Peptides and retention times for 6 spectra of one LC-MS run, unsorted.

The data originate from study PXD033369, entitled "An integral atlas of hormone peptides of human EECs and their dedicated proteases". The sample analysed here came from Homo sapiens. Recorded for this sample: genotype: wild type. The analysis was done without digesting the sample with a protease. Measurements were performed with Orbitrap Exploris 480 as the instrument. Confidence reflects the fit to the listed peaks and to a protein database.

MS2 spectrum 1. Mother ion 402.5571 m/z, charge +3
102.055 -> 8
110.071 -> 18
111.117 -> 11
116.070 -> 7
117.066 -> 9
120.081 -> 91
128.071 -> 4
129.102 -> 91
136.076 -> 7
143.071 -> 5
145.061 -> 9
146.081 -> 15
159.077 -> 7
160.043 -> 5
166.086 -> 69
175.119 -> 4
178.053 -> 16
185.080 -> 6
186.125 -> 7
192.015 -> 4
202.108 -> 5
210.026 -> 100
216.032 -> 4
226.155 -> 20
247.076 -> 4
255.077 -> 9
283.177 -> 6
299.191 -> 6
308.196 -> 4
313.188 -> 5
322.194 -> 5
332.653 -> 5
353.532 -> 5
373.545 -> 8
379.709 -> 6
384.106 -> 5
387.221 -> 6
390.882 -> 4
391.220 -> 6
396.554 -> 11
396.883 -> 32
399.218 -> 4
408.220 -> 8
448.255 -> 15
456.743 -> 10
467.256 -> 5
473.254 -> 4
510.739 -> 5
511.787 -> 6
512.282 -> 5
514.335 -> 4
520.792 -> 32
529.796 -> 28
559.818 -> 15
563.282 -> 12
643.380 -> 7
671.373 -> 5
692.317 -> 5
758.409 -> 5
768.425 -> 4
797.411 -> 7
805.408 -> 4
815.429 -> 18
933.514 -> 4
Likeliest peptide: SGKKLEDGPKF, probability 99%
Ions assigned:
166.086 → y1
448.255 → y4
563.282 → y5
692.317 → y6
805.408 → y7
933.514 → y8
467.256 → y8++
559.818 → y10++
373.545 → y10+++
145.061 → b2
514.335 → b5
643.380 → b6
322.194 → b6++
758.409 → b7
379.709 → b7++
815.429 → b8
408.220 → b8++
456.743 → b9++
520.792 → b10++
313.188 → b6-H2O++
797.411 → b8-H2O
399.218 → b8-H2O++
511.787 → b10-H2O++
512.282 → b10-NH3++
117.066 → a2
396.554 → precursor-H2O+++
396.883 → precursor-NH3+++
186.125 → GK internal
226.155 → PK internal
283.177 → GPK internal
102.055 → immonium E
120.081 → immonium F
RT: 20.6 min

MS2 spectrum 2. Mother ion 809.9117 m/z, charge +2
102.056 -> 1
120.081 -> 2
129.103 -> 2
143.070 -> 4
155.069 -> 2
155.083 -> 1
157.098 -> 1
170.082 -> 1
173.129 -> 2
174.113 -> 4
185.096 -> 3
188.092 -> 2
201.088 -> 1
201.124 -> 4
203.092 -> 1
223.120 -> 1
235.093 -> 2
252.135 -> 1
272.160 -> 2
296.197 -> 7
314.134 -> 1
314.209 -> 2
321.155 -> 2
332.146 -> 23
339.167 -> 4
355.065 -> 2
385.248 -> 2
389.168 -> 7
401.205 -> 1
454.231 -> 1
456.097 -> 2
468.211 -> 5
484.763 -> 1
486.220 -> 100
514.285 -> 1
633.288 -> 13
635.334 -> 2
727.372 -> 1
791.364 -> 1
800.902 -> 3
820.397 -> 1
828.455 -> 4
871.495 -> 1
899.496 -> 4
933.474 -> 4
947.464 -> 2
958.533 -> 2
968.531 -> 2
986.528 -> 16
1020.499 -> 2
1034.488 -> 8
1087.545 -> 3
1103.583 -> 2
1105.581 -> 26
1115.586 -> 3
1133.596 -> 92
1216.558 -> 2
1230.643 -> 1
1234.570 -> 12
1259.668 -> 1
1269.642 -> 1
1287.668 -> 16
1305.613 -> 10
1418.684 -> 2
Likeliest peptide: LSLAEASRASFPGPSE, probability 99%
Ions assigned:
235.093 → y2
332.146 → y3
389.168 → y4
486.220 → y5
633.288 → y6
791.364 → y8
947.464 → y9
1034.488 → y10
1234.570 → y12
1305.613 → y13
1418.684 → y14
201.124 → b2
314.209 → b3
385.248 → b4
514.285 → b5
828.455 → b8
899.496 → b9
986.528 → b10
1133.596 → b11
1230.643 → b12
1287.668 → b13
314.134 → y3-H2O
468.211 → y5-H2O
1216.558 → y12-H2O
296.197 → b3-H2O
484.763 → b10-H2O++
1115.586 → b11-H2O
635.334 → b13-H2O++
727.372 → b15-H2O++
173.129 → a2
871.495 → a9
958.533 → a10
1259.668 → a13
800.902 → precursor-H2O++
155.083 → PG internal
201.088 → AE internal
252.135 → PGP internal
272.160 → SLA internal
339.167 → PGPS internal
401.205 → SLAE internal
102.056 → immonium E
120.081 → immonium F
RT: 58.4 min

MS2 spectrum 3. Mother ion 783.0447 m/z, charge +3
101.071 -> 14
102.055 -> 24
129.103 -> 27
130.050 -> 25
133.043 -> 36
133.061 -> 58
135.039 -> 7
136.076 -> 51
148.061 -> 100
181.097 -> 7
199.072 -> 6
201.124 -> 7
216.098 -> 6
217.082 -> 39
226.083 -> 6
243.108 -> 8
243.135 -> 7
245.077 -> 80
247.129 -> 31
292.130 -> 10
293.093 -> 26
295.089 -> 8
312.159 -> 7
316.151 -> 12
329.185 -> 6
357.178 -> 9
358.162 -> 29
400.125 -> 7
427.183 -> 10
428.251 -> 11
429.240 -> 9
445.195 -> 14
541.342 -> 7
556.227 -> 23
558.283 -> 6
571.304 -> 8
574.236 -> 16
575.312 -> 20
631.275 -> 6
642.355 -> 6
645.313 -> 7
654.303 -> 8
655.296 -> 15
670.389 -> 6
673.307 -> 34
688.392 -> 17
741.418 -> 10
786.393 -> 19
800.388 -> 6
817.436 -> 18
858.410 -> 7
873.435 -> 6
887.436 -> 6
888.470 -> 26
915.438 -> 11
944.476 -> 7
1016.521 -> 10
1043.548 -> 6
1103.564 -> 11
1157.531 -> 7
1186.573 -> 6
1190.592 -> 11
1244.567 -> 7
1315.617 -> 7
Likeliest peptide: DELSEVLENQSSQAELKEAVE, probability 99%
Ions assigned:
148.061 → y1
247.129 → y2
575.312 → y5
688.392 → y6
817.436 → y7
888.470 → y8
1016.521 → y9
1103.564 → y10
1190.592 → y11
887.436 → y16++
245.077 → b2
358.162 → b3
445.195 → b4
574.236 → b5
673.307 → b6
786.393 → b7
915.438 → b8
1157.531 → b10
1244.567 → b11
130.050 → y1-H2O
558.283 → y5-NH3
427.183 → b4-H2O
556.227 → b5-H2O
655.296 → b6-H2O
217.082 → a2
645.313 → a6
201.124 → LS internal
216.098 → QS internal
243.108 → NQ internal
243.135 → EL internal
316.151 → SEV internal
329.185 → KEA internal
357.178 → LEN internal
428.251 → KEAV internal
101.071 → immonium Q
102.055 → immonium E
RT: 71.3 min

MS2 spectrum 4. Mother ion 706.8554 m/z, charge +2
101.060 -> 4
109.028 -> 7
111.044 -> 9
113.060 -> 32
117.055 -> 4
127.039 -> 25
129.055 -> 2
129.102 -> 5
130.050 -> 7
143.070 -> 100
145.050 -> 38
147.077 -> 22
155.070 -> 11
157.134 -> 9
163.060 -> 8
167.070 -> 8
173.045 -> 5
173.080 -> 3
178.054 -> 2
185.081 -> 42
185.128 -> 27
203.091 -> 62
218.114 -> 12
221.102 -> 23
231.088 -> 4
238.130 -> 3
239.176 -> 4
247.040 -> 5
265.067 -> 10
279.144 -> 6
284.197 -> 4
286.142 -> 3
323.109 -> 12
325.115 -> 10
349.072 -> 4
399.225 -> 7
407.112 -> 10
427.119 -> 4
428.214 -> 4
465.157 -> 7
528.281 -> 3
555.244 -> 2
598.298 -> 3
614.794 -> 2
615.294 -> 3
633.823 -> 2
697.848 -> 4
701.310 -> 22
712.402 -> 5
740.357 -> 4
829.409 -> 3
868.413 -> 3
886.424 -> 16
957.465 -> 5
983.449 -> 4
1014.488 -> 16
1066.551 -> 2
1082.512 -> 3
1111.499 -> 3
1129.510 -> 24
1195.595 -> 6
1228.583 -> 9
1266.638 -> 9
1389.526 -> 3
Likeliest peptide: LAVDGAGKPGAEEAQ, probability 99%
Ions assigned:
147.077 → y1
218.114 → y2
701.310 → y7
829.409 → y8
886.424 → y9
957.465 → y10
1014.488 → y11
1129.510 → y12
1228.583 → y13
614.794 → y13++
185.128 → b2
284.197 → b3
399.225 → b4
712.402 → b8
1066.551 → b12
1195.595 → b13
598.298 → b13++
1266.638 → b14
633.823 → b14++
130.050 → y1-NH3
868.413 → y9-H2O
1111.499 → y12-H2O
157.134 → a2
697.848 → precursor-H2O++
286.142 → AVD internal
555.244 → PGAEEA internal
615.294 → y13++ isotope
RT: 21.2 min

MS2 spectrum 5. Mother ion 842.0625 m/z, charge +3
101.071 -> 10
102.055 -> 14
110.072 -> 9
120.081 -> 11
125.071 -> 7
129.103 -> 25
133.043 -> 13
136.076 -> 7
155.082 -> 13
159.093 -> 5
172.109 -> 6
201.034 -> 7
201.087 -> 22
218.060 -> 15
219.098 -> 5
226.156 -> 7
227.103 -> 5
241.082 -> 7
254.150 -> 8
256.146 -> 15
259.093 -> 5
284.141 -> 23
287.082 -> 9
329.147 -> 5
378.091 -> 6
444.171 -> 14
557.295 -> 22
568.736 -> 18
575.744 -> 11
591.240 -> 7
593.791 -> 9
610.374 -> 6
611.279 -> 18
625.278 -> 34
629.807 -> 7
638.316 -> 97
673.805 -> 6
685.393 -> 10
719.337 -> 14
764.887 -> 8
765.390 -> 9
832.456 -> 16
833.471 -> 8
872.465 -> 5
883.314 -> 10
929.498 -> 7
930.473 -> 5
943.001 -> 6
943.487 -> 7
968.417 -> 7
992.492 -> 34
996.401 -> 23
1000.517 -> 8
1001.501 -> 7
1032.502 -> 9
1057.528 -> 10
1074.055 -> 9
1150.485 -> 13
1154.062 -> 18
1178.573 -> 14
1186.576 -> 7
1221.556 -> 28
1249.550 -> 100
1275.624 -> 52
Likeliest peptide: GC(cam)C(cam)FDSRIPGVPWC(cam)FKPLQEA, probability 99%
Ions assigned:
219.098 → y2
557.295 → y5
685.393 → y6
832.456 → y7
992.492 → y8
1178.573 → y9
1275.624 → y10
638.316 → y10++
764.887 → y13++
943.001 → y16++
1000.517 → y17++
1154.062 → y19++
218.060 → b2
378.091 → b3
883.314 → b7
996.401 → b8
1150.485 → b10
575.744 → b10++
1249.550 → b11
625.278 → b11++
673.805 → b12++
201.087 → y2-H2O
329.147 → y3-H2O
629.807 → y10-NH3++
968.417 → a8
1221.556 → a11
155.082 → PG internal
226.156 → KP internal
254.150 → PGV internal
256.146 → PW-CO internal
284.141 → PW internal
444.171 → PWC(cam) internal
591.240 → PWC(cam)F internal
719.337 → PWC(cam)FK internal
101.071 → immonium Q
102.055 → immonium E
120.081 → immonium F
133.043 → immonium C(cam)
159.093 → immonium W
765.390 → y13++ isotope
RT: 87.0 min

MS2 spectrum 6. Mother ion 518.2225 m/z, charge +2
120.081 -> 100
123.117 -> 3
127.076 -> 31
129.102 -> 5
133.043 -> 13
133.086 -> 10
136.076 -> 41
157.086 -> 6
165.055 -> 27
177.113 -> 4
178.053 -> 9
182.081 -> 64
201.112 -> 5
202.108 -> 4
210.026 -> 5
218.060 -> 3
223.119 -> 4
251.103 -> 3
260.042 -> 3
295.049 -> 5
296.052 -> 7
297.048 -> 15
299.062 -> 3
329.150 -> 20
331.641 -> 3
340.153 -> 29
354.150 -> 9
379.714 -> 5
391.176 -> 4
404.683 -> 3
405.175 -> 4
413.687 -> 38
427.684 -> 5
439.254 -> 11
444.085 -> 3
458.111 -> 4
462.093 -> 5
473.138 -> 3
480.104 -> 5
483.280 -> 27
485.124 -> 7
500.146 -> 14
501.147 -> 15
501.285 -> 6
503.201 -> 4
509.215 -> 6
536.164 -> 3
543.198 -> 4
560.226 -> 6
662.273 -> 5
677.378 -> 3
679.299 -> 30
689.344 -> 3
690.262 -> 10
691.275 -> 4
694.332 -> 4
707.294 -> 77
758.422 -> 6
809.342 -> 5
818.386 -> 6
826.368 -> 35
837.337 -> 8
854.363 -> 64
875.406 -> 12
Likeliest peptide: C(cam)GERGFFY, probability 99%
Ions assigned:
182.081 → y1
329.150 → y2
689.344 → y5
818.386 → y6
875.406 → y7
218.060 → b2
503.201 → b4
560.226 → b5
707.294 → b6
354.150 → b6++
854.363 → b7
427.684 → b7++
543.198 → b5-NH3
690.262 → b6-NH3
837.337 → b7-NH3
133.043 → a1
679.299 → a6
826.368 → a7
509.215 → precursor-H2O++
120.081 → immonium F
136.076 → immonium Y
RT: 54.3 min